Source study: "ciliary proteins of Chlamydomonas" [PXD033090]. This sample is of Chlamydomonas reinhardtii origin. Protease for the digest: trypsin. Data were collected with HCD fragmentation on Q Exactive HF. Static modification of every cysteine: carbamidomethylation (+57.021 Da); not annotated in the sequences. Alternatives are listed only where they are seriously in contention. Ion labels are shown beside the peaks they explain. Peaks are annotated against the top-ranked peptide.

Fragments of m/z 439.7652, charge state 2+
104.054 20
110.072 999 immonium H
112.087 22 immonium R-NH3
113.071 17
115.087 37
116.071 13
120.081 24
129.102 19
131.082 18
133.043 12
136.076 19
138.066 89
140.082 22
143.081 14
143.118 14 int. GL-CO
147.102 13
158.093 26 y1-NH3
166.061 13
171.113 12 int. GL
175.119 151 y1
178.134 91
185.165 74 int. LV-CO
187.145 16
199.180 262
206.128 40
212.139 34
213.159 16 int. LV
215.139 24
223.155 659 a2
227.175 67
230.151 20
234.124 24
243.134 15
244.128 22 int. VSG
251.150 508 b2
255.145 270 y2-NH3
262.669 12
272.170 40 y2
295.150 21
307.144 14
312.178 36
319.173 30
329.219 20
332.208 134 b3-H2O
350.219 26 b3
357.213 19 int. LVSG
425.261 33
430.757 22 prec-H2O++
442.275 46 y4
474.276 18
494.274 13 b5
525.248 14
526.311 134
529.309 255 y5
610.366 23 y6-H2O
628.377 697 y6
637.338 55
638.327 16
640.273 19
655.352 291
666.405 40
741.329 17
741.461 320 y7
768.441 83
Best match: HLVSGLPR
Estimated probability: 99%
Modifications: none; Precursor error: +2.8 ppm; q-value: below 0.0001; From protein: AAA+ ATPase domain-containing protein (CHLRE_16g685450v5, A0A2K3CUR8); Measured neutral mass: 877.516 Da